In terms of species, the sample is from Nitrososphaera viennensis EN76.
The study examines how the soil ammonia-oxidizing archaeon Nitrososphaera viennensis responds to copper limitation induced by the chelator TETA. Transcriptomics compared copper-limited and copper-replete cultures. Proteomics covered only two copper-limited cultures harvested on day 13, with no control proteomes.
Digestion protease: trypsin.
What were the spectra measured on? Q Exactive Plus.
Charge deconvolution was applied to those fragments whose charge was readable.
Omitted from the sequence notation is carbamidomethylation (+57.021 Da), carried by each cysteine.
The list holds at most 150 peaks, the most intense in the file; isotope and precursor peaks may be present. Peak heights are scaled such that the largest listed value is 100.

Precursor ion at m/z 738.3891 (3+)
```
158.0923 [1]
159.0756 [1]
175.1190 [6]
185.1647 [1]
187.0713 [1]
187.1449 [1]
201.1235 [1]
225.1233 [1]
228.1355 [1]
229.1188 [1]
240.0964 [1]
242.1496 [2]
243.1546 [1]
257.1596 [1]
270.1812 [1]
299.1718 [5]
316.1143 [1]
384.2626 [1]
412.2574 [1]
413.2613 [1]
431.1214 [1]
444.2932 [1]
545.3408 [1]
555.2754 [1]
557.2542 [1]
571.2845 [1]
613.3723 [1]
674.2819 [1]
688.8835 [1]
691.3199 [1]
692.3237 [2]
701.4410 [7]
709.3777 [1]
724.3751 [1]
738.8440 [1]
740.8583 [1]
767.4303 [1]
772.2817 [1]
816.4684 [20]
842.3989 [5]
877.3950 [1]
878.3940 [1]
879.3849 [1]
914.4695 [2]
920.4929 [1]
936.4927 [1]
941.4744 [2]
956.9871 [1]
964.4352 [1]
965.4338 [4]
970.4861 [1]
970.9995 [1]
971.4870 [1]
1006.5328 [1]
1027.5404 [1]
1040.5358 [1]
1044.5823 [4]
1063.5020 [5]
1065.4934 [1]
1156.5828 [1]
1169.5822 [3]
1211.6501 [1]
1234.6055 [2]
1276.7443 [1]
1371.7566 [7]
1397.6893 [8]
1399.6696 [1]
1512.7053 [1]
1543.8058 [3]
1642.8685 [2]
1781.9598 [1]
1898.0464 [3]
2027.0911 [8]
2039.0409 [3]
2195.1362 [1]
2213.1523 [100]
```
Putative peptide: ADEVRVGDVVELDDRTGIVR
Assignment confidence: confident
Modifications: none
Elemental formula: C92H157N29O34
Matched intensity: 84%
Backbone bonds with an ion: 14 of 19
Protein: Peptidyl-prolyl cis-trans isomerase (NVIE_012080, A0A060HPH9)
Residues: 94-113
Taxon: Nitrososphaera viennensis
Order not shown by the fragments: A1-D2, V4-R5, G7-D8, L12-D13, G17-I18
Matched peaks: 158.0923: y1-NH3, 159.0756: a2, 175.1190: y1, 187.0713: b2, 201.1235: internal EV-CO, 229.1188: internal EV, 257.1596: y2-NH3, 270.1812: internal GIV, 316.1143: b3, 444.2932: y4, 545.3408: y5, 571.2845: b5, 701.4410: y6, 816.4684: y7, 842.3989: b8, 914.4695: y8-NH3, 941.4744: b9, 970.4861: b18(2+), 1040.5358: b10, 1044.5823: y9, 1169.5822: b11, 1371.7566: y12, 1397.6893: b13, 1512.7053: b14, 1543.8058: y14, 1642.8685: y15, 1781.9598: y16-NH3, 1898.0464: y17, 2027.0911: y18, 2039.0409: b19, 2213.1523: precursor